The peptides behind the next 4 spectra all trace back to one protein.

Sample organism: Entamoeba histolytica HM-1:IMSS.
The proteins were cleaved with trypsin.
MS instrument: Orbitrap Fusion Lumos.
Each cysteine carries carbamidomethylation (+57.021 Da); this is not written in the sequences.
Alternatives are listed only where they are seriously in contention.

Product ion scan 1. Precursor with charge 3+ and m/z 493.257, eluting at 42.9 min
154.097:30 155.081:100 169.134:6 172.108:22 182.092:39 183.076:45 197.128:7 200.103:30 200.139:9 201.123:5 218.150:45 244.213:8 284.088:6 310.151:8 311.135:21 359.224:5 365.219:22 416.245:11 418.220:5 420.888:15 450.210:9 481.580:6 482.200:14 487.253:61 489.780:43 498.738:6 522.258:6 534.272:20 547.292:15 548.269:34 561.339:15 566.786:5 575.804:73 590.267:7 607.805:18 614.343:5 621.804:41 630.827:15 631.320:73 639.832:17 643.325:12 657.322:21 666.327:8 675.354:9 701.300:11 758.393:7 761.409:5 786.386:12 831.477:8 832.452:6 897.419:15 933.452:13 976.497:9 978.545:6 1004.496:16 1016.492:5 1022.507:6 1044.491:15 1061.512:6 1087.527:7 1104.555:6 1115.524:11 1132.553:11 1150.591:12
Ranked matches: {"QAQGDFNRPVFAK": "99%"}
Identified fragments: int. PV-CO = 169.134 | a2 = 172.108 | b2-H2O = 182.092 | b2-NH3 = 183.076 | int. PV = 197.128 | b2 = 200.103 | y2-H2O = 200.139 | y2-NH3 = 201.123 | y2 = 218.150 | b3-H2O = 310.151 | b3-NH3 = 311.135 | y6^2+ = 359.224 | y3 = 365.219 | y7^2+ = 416.245 | int. FNR = 418.220 | b8-H2O^2+ = 450.210 | b5-H2O = 482.200 | p-H2O^3+ = 487.253 | y8^2+ = 489.780 | b9-H2O^2+ = 498.738 | y9^2+ = 547.292 | b10-H2O^2+ = 548.269 | y5 = 561.339 | y10^2+ = 575.804 | b11-H2O^2+ = 621.804 | y11-H2O^2+ = 630.827 | y11-NH3^2+ = 631.320 | y11^2+ = 639.832 | b12-H2O^2+ = 657.322 | b12^2+ = 666.327 | y12^2+ = 675.354 | y7 = 831.477 | y8 = 978.545 | y10 = 1150.591

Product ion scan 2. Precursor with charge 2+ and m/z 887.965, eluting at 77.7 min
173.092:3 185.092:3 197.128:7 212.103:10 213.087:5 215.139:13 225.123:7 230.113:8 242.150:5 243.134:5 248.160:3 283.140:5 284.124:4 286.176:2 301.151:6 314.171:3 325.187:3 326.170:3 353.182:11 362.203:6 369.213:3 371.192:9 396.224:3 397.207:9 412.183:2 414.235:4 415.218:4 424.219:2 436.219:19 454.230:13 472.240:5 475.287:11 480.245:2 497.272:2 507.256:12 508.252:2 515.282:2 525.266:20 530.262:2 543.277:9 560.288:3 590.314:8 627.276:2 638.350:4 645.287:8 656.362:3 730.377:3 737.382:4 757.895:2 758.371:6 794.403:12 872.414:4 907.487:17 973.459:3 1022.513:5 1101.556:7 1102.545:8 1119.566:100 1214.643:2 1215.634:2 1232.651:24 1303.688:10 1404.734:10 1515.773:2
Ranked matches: {"EIQTALPDLGFDLNTK": "99%"}
Identified fragments: int. TA = 173.092 | int. PD-CO = 185.092 | int. QT-H2O = 212.103 | int. PD = 213.087 | a2 = 215.139 | b2-H2O = 225.123 | int. QT = 230.113 | int. IQ = 242.150 | b2 = 243.134 | y2 = 248.160 | int. QTA-H2O = 283.140 | int. TAL = 286.176 | int. QTA = 301.151 | int. LPD = 326.170 | b3-H2O = 353.182 | y3 = 362.203 | b3 = 371.192 | int. ALPD = 397.207 | int. IQTA = 414.235 | b4-H2O = 454.230 | b4 = 472.240 | y4 = 475.287 | a5 = 515.282 | b5-H2O = 525.266 | int. PDLGF = 530.262 | b5 = 543.277 | y10^2+ = 560.288 | y5 = 590.314 | b6-H2O = 638.350 | int. PDLGFD = 645.287 | b6 = 656.362 | y6 = 737.382 | y14-H2O^2+ = 757.895 | y7 = 794.403 | y8 = 907.487 | y9 = 1022.513 | y10-H2O = 1101.556 | y10-NH3 = 1102.545 | y10 = 1119.566 | y11-H2O = 1214.643 | y11-NH3 = 1215.634 | y11 = 1232.651 | y12 = 1303.688 | y13 = 1404.734 | y14-NH3 = 1515.773

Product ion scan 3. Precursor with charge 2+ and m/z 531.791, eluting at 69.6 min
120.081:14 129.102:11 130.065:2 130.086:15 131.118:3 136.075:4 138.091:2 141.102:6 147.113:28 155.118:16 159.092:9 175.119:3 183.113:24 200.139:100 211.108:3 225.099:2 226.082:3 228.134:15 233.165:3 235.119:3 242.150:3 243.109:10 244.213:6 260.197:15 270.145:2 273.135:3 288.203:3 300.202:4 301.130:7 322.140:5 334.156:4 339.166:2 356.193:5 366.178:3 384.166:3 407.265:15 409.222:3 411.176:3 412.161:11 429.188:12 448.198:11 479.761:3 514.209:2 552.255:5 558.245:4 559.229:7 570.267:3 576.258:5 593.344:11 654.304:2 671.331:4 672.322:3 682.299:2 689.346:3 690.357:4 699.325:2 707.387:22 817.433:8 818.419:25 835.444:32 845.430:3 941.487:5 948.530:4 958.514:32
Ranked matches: {"NLQNWFIK": "99%"}
Identified fragments: Imm-F = 120.081 | y1-H2O = 129.102 | y1-NH3 = 130.086 | y1 = 147.113 | Imm-W = 159.092 | a2 = 200.139 | b2-NH3 = 211.108 | b2 = 228.134 | int. LQ = 242.150 | int. QN = 243.109 | y2 = 260.197 | int. NW-CO = 273.135 | int. NW = 301.130 | int. WF = 334.156 | b3-NH3 = 339.166 | b3 = 356.193 | y3 = 407.265 | int. QNW = 429.188 | int. NWF = 448.198 | int. QNWF = 576.258 | y4 = 593.344 | y5-NH3 = 690.357 | y5 = 707.387 | y6-NH3 = 818.419 | y6 = 835.444 | y7 = 948.530

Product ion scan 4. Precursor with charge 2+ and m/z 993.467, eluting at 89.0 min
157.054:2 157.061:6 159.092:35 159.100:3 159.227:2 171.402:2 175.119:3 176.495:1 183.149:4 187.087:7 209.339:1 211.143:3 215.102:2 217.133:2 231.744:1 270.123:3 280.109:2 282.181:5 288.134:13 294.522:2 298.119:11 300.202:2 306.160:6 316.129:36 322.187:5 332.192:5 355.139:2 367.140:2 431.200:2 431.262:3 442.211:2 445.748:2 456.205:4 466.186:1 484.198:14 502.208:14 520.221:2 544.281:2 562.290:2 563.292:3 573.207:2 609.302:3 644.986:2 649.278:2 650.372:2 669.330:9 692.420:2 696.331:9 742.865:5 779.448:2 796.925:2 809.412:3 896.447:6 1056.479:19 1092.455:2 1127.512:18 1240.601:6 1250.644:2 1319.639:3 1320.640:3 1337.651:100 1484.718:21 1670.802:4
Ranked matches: {"EWWFPLACSISGTEFR": "99%"}
Identified fragments: Imm-W = 159.092 | y1 = 175.119 | int. PL-CO = 183.149 | int. PL = 211.143 | int. PLA = 282.181 | a2 = 288.134 | b2-H2O = 298.119 | b2 = 316.129 | y2 = 322.187 | int. PLAC = 442.211 | b3-H2O = 484.198 | b3 = 502.208 | y5 = 609.302 | b4 = 649.278 | y12^2+ = 669.330 | y6 = 696.331 | y13^2+ = 742.865 | y7 = 809.412 | y8 = 896.447 | y9 = 1056.479 | y10 = 1127.512 | y11 = 1240.601 | y12-H2O = 1319.639 | y12-H2O M+1 = 1320.640 | y12 = 1337.651 | y13 = 1484.718 | y14 = 1670.802

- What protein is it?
  Grainin, putative (EHI_120360, B1N4A1).

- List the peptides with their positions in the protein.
  EWWFPLACSISGTEFR (31-46), NLQNWFIK (47-54), EIQTALPDLGFDLNTK (133-148), QAQGDFNRPVFAK (191-203).

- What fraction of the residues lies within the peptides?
  A total of 53 of 215 residues (25%).